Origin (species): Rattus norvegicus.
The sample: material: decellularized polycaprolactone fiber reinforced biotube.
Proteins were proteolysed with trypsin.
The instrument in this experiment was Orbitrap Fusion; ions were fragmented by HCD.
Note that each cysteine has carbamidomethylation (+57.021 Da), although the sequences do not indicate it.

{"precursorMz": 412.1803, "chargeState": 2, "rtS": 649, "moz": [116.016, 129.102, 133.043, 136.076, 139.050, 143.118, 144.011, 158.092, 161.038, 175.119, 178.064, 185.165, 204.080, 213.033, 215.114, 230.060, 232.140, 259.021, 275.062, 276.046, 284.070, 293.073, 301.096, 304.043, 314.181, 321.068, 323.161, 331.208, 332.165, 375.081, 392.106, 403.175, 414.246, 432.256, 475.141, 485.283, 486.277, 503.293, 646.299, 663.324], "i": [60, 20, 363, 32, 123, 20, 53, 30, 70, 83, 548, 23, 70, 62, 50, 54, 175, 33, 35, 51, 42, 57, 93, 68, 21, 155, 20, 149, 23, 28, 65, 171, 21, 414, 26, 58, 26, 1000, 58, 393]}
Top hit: CCATVGR [99%]
Elemental formula: C30H54N12O11S2
Calculated mass: 822.3476 Da
Precursor mass error: -1.9 ppm
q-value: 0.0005
Protein's organism: Rattus norvegicus
Specificity: one end was not made by the enzyme
Annotation:
133.043	a1
158.092	y1-17
175.119	y1
215.114	y2-17
232.140	y2
293.073	a2
314.181	y3-17
321.068	b2
323.161	y6-18^2+
331.208	y3
332.165	y6^2+
392.106	b3
403.175	p-18^2+
414.246	y4-18
432.256	y4
475.141	b4-18
485.283	y5-18
503.293	y5
646.299	y6-17
663.324	y6